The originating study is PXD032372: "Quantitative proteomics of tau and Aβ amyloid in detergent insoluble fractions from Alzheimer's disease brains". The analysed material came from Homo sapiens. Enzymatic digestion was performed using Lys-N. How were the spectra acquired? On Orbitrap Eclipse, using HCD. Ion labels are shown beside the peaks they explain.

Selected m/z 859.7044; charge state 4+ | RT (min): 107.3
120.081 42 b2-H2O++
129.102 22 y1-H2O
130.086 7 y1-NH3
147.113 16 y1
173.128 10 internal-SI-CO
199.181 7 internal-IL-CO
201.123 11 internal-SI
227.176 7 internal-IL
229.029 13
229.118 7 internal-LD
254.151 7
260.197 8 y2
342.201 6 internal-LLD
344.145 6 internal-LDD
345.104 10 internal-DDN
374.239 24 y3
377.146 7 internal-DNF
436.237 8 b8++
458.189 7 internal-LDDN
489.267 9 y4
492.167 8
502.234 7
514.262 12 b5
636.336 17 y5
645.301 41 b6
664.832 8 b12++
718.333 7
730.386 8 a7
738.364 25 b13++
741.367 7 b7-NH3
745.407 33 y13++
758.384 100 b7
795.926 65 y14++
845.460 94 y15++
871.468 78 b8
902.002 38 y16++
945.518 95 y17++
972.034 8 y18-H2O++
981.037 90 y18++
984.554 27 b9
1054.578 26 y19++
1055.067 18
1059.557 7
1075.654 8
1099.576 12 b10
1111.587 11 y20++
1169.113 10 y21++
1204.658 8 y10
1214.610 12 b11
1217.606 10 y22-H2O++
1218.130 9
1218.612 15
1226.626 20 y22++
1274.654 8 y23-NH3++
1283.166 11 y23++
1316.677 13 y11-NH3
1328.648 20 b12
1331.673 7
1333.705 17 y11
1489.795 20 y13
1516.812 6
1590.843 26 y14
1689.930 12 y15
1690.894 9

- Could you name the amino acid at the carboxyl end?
  Lysine (K)

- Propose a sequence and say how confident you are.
  1) KQAADMILLDDNFASIVTGVEEGRLIFDNLK | 0.99

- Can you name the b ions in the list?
  b5, b6, b7, b8, b9, b10, b11, b12 and b13.

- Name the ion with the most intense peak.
  m/z 758.384 = b7; the first 7 residues (KQAADMI), charge 1+.